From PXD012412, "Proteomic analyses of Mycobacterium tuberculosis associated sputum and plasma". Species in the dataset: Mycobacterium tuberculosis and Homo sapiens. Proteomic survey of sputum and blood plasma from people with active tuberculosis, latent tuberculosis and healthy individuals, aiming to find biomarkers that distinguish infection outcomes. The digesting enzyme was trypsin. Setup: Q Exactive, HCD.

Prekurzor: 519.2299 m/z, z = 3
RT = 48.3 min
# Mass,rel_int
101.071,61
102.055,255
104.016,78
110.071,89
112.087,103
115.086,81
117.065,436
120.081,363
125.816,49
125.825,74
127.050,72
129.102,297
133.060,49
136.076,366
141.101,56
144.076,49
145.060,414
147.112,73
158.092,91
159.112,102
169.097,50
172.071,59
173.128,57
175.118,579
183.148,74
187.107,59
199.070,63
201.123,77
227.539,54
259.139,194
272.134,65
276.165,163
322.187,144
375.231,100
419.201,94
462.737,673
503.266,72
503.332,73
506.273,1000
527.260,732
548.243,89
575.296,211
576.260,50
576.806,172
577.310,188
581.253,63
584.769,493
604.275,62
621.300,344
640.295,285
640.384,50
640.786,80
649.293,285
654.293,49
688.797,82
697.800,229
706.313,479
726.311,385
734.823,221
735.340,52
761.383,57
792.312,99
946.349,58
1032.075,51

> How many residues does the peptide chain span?
13 residues.

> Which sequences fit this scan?
SGNEDEFRN[+0.9840]MVTR - 99%

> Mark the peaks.
175.118 (y1); 276.165 (y2); 375.231 (y3); 506.273 (y4); 621.300 (y5); 462.737 (y7^2); 527.260 (y8^2); 584.769 (y9^2); 649.293 (y10^2); 706.313 (y11^2); 734.823 (y12^2); 145.060 (b2); 158.092 (y1-17); 259.139 (y2-17); 604.275 (y5-17); 576.260 (y9-17^2); 697.800 (y11-17^2); 726.311 (y12-17^2); 127.050 (b2-18); 117.065 (a2); 144.076 (internal GN-28); 172.071 (internal GN); 173.128 (internal VT-28); 201.123 (internal VT); 272.134 (internal RN[+0.9840]); 419.201 (internal FRN[+0.9840]); 548.243 (internal DEFR); 102.055 (Imm-E); 112.087 (Imm-R-17); 120.081 (Imm-F)

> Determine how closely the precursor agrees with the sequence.
-3.5 ppm, based on a calculated m/z of 519.2317.

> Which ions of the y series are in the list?
y1, y2, y3, y4, y5, y7, y8, y9, y10, y11 and y12.